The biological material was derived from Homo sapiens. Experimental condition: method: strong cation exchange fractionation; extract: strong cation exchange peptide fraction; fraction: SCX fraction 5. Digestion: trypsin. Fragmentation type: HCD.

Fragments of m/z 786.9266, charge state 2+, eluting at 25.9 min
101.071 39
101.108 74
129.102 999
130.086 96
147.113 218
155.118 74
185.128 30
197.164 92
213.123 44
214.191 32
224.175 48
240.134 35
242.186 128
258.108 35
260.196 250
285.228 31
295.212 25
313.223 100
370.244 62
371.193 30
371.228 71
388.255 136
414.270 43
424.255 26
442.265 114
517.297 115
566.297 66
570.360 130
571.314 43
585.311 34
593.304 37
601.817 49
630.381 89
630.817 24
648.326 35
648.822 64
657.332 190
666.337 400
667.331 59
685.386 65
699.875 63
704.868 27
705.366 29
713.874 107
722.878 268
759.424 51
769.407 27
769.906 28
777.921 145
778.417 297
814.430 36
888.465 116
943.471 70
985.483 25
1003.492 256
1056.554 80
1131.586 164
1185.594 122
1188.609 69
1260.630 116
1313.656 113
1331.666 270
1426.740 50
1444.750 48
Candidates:
1. KIAEKDEEIEQLK: very strong
Chemical formula: C68H117N17O25 | Mass error: -1.3 ppm | Organism: Homo sapiens | Observed mass: 1571.839 Da | Order not shown by the fragments: none
Peak labels:
y1-H2O	129.102
y11++	666.337
p-NH3++	778.417
y11	1331.666
y12++	722.878
y8	1003.492
y2	260.196
y1	147.113
b11++	657.332
y9	1131.586
p-H2O++	777.921
y3	388.255
b5	570.360
b2	242.186
b10	1185.594
y7	888.465
y10	1260.630
y4	517.297
b4	442.265
b11	1313.656
b12++	713.874
b3	313.223
y1-NH3	130.086
y5	630.381
b9	1056.554
a1	101.108
y3-NH3	371.228
b8	943.471
y9++	566.297
b6	685.386
b11-NH3++	648.822
y3-H2O	370.244
y6	759.424
b12	1426.740
y12	1444.750
b2-H2O	224.175
a4	414.270
imm. Q	101.071
b10++	593.304
b7	814.430
b11-H2O++	648.326
EQ internal	258.108
a2	214.191
a3	285.228
IEQ internal	371.193
IA internal	185.128
b12-NH3++	705.366
b12-H2O++	704.868
b4-H2O	424.255
b3-H2O	295.212
y8-H2O	985.483
y10++	630.817